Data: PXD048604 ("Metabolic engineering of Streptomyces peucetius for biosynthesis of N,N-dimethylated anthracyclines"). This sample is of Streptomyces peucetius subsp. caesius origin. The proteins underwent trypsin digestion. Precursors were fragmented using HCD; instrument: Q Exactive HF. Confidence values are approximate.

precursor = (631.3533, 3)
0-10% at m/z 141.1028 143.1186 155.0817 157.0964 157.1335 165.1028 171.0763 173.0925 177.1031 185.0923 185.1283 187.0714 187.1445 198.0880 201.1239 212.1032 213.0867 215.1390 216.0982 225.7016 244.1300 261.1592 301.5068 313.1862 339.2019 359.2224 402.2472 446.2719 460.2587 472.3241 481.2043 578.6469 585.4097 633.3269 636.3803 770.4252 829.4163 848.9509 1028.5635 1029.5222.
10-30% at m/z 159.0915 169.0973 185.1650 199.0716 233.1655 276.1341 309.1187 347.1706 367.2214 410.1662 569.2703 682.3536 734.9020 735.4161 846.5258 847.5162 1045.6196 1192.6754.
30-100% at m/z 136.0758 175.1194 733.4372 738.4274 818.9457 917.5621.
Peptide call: QSQTAALFQALPSKFVR
Match confidence: 99%
Lower-ranked matches: none
PTMs: none; Precursor error: +3.4 ppm; Explained intensity: 40%; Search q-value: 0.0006; Observed mass: 1891.038 Da; Stretches of unproven order: Q1-S2, Q3-L7, S13-V16
Fragment matches: 175.12 is y1, 198.09 is b2-H2O, 199.07 is b2-NH3, 216.10 is b2, 244.13 is internal-TAA, 313.19 is internal-QAL, 347.17 is internal-FQA, 367.22 is y6^2, 460.26 is internal-ALFQ, 569.27 is b6-H2O, 636.38 is y5, 682.35 is b7-H2O, 733.44 is y6, 829.42 is b8-H2O, 846.53 is y7, 917.56 is y8, 1045.62 is y9, 1192.68 is y10